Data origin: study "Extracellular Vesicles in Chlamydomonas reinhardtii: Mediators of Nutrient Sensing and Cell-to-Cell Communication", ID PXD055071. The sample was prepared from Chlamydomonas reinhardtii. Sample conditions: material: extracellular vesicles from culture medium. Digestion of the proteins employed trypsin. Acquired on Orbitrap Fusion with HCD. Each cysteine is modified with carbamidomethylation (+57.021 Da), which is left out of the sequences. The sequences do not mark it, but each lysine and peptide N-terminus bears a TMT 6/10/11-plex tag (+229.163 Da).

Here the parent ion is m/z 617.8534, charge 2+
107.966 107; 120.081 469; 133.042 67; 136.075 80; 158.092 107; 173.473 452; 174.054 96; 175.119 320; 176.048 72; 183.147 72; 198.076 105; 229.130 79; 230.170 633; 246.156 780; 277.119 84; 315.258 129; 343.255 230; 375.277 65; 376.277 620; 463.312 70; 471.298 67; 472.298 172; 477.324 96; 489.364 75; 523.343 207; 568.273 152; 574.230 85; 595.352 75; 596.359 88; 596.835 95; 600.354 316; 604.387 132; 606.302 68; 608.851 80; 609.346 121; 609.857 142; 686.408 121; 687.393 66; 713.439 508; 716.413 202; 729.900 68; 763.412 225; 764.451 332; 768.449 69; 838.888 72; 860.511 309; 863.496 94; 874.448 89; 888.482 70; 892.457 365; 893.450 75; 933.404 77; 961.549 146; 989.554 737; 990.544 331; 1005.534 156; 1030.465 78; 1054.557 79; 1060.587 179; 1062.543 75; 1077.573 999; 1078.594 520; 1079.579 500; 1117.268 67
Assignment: IEQLFEAR
Chance of being right: 99%
Close rivals: none
PTMs: only the fixed ones; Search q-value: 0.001; Protein: DNA-directed RNA polymerase subunit beta'' (rpoC2, Q7PCJ6); Residues: 2681-2688; Organism: Chlamydomonas reinhardtii; Order taken from the database: none
Explained peaks:
175.12: y1 +R
246.16: y2 +A
763.41: y6
892.46: y7 +E
343.26: b1 +I
472.30: b2 +E
600.35: b3 +Q
713.44: b4 +L
860.51: b5 +F
989.55: b6 +E
1060.59: b7 +A
158.09: y1-NH3
229.13: y2-NH3
874.45: y7-H2O
315.26: a1
608.85: precursor-H2O 2+
609.35: precursor-NH3 2+
120.08: immonium F
230.17: intact tag